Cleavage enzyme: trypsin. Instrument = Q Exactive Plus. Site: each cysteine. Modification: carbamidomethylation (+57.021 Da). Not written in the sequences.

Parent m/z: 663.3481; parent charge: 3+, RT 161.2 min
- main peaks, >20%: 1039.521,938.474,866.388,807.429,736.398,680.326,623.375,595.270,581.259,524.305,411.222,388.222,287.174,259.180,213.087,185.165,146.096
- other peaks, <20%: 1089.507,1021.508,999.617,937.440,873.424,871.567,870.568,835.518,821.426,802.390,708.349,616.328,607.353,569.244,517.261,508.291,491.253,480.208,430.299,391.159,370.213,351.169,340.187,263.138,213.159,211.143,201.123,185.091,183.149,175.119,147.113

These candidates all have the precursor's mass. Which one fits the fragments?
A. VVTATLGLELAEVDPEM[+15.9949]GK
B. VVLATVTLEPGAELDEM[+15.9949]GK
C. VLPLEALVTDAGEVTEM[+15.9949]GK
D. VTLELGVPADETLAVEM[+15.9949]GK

C

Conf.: very strong
Peak annotations:
- 581.259: y5
- 185.165: a2
- 680.326: y6
- 524.305: int. PLEAL
- 623.375: b6
- 866.388: y8
- 411.222: int. PLEA
- 340.187: int. PLE
- 802.390: y8-CH4SO
- 213.159: b2
- 616.328: y6-CH4SO
- 517.261: y5-CH4SO
- 147.113: y1
- 480.208: y4
- 873.424: y9-CH4SO
- 1089.507: y11-CH4SO
- 351.169: y3